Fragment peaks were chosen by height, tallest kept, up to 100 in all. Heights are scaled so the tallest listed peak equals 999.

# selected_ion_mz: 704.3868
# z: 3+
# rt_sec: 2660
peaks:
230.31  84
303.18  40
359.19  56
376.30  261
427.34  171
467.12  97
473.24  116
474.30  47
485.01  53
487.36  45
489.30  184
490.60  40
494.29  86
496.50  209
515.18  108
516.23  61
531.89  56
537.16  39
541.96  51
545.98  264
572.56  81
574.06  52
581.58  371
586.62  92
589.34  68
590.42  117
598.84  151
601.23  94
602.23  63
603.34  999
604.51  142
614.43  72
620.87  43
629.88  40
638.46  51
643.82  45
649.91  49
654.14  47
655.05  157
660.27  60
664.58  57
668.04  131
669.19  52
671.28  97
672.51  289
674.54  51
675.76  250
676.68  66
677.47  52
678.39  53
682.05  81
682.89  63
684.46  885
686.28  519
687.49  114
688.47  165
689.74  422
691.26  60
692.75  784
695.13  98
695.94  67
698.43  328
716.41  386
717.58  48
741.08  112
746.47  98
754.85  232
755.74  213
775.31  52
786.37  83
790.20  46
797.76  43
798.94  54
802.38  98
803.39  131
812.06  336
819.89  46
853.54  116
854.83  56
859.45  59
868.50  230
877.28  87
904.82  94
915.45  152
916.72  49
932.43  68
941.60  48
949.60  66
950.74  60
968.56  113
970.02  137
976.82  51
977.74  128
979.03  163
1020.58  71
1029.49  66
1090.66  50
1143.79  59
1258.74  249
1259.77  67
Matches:
1) [TMT6plex]-EGVK[Acetyl]TENNDHINLK[TMT6plex] (confidence 99%)
Modified residues: a TMT 6/10/11-plex tag on the N-terminus, acetylation on K4 and a TMT 6/10/11-plex tag on K14; Precursor error: -1.8 ppm; Matched intensity: 33%; Backbone bonds with an ion: 11 of 13; Precursor neutral mass: 2110.139 Da
Peak annotations: 603.34 (y3), 689.74 (b10-H2O^2 or b10-NH3^2), 716.41 (y4), 812.06 (b12^2), 376.30 (y1), 754.85 (b11^2), 868.50 (b13^2), 489.30 (y2), 427.34 (y5^2), 915.45 (b6), 598.84 (y8^2), 604.51 (y3 M+1), 853.54 (y5), 968.56 (y6), 515.18 (b3 or b7^2), 877.28 (y13^2), 786.37 (b5), 572.56 (b8^2), 1029.49 (b7), 798.94 (y11^2), 541.96 (y7^2), 717.58 (y4 M+1), 487.36 (a3), 629.88 (b9^2)

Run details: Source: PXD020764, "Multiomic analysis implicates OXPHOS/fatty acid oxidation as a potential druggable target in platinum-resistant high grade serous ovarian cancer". The sample material stems from Homo sapiens. Recorded for this sample: material: cells; health: high grade serous ovarian cancer; extract: acetyl-lysine peptide enrichment (acetylome); multiplexed conditions: cell line pairs (platinum-sensitive and resistant), carboplatin 8 h, 24 h or vehicle, plus bridge channel. Digest: trypsin. Mass spectrometer Orbitrap Fusion, fragmentation CID. Fragment m/z values are accurate only to about 0.5.